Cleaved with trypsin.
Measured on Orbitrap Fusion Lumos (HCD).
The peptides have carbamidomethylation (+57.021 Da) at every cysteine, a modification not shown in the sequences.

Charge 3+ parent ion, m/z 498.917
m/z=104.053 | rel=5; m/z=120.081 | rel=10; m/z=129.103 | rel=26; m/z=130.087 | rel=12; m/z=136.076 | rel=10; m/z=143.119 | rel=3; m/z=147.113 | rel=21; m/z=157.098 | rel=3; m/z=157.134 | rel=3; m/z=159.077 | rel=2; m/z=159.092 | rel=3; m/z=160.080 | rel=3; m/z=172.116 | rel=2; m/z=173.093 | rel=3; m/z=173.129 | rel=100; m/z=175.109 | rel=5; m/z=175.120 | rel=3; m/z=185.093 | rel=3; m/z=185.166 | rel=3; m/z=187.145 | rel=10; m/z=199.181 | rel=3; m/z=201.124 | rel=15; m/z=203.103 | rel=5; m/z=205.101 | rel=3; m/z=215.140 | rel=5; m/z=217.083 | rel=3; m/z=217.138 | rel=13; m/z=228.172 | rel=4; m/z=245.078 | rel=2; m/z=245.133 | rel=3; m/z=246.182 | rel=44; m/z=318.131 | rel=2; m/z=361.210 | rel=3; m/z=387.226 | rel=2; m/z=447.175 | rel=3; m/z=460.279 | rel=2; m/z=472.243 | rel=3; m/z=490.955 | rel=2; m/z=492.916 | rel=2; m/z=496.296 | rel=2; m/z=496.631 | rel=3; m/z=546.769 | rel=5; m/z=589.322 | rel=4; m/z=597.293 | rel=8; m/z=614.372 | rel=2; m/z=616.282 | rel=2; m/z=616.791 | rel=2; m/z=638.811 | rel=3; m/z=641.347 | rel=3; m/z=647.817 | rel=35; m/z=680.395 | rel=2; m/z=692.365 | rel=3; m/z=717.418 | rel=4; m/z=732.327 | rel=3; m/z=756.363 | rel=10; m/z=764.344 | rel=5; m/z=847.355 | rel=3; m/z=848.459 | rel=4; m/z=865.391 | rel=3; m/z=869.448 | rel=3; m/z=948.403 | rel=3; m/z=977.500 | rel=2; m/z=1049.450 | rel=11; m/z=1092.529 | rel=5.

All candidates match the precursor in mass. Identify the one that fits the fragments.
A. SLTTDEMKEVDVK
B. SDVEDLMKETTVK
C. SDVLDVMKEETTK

Answer: A, SLTTDEMKEVDVK.

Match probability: 99%
Fragment ions: 147.11 [y1], 246.18 [y2], 361.21 [y3], 460.28 [y4], 589.32 [y5], 717.42 [y6], 848.46 [y7], 977.50 [y8], 1092.53 [y9], 546.77 [y9 2+], 597.29 [y10 2+], 647.82 [y11 2+], 201.12 [b2], 129.10 [y1-H2O], 130.09 [y1-NH3], 228.17 [y2-H2O], 638.81 [y11-H2O 2+], 616.28 [b11-H2O 2+], 173.13 [a2], 492.92 [prec-H2O 3+], 175.11 [internal TT-CO], 185.09 [internal TT-H2O], 187.15 [internal LT-CO], 203.10 [internal TT], 215.14 [internal LT], 217.08 [internal TD], 245.08 [internal DE], 318.13 [internal TTD], 447.18 [internal TTDE], 472.24 [internal KEVD], 104.05 [imm(M)]